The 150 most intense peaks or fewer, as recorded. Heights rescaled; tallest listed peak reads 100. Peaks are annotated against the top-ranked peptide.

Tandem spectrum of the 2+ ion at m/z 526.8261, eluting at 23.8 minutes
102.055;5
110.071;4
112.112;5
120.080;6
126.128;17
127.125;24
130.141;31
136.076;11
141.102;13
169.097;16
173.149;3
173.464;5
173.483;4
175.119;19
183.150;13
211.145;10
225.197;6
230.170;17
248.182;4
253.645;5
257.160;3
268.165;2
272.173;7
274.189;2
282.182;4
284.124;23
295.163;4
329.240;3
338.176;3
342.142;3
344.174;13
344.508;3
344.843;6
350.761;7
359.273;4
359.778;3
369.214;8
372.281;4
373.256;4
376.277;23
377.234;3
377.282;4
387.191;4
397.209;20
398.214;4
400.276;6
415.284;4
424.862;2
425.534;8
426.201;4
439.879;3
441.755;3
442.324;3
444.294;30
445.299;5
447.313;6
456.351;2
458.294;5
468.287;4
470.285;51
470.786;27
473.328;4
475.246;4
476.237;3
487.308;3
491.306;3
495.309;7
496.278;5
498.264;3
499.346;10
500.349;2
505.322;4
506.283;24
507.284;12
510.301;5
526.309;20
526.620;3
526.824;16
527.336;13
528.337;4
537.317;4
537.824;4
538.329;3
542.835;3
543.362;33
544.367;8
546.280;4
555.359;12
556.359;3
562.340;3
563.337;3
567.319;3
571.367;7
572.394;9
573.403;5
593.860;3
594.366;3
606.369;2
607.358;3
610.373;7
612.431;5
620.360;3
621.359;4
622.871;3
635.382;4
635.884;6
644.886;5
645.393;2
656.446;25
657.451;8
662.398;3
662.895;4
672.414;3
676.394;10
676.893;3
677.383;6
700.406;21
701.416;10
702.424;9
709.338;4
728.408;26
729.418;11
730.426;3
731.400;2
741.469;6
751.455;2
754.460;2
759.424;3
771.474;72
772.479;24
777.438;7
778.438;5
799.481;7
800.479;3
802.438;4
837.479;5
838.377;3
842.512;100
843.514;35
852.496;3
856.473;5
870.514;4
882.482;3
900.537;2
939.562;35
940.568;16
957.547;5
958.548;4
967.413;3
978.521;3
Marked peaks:
126.128	reporter
127.125	reporter
130.141	reporter
141.102	internal PA-CO
169.097	internal PA
175.119	y1
183.150	a2
211.145	b2
257.160	y2-NH3
274.189	y2
282.182	b3
284.124	internal PAD
369.214	a4
373.256	y3
377.234	y7-H2O^2
397.209	b4
398.214	b4 M+1
444.294	y4
445.299	y4 M+1
470.285	y9^2
470.786	y9^2 M+1
496.278	internal PADLV
526.824	parent^2
543.362	y5
544.367	y5 M+1
567.319	internal PADLVA
656.446	y6
657.451	y6 M+1
771.474	y7
772.479	y7 M+1
842.512	y8
843.514	y8 M+1
939.562	y9
940.568	y9 M+1
Best candidate: LPADLVAVVR (confidence 0.99)
Calculated mass: 1051.6390 Da; Matched intensity: 52%; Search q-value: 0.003; Protein match: Uncharacterized protein (CHLRE_08g362550v5, A8J4D6); Protein positions: 99-108; Precursor neutral mass: 1051.638 Da; Order taken from the database: none

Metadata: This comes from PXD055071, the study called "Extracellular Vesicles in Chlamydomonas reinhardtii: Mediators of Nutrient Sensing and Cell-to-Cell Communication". Sample: Chlamydomonas reinhardtii. The sample: material: extracellular vesicles from culture medium. Proteins were digested with trypsin. The instrument in this experiment was Orbitrap Fusion; ions were fragmented by HCD.